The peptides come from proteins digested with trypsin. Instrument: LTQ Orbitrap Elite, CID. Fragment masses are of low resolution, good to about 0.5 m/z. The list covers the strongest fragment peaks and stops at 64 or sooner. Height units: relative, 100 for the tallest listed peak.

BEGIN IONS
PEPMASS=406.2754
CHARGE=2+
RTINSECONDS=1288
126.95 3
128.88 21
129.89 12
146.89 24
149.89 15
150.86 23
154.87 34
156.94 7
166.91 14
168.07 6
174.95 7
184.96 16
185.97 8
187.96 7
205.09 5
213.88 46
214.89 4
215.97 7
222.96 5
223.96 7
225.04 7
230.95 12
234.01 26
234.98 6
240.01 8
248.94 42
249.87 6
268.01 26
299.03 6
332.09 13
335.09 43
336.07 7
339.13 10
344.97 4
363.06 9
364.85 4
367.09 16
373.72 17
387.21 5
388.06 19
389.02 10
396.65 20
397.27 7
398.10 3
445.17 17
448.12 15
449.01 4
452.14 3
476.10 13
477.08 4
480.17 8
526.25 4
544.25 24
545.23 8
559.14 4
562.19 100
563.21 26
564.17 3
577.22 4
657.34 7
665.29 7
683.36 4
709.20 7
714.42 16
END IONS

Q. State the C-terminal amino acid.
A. Residue: lysine (K).

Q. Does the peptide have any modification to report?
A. No, none to report.

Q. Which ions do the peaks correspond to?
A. 146.89 [y1 +K], 332.09 [y3 +GK], 445.17 [y4 +I], 544.25 [y5 +V], 657.34 [y6 +I], 714.42 [y7 +G], 154.87 [b2 +PG], 268.01 [b3 +I], 367.09 [b4 +V], 480.17 [b5 +I], 665.29 [b7 +GK], 128.88 [y1-H2O], 526.25 [y5-H2O], 126.95 [a2], 240.01 [a3], 339.13 [a4], 545.23 [y5 M+1]

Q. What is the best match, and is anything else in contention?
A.
1) PGIVIGKK: high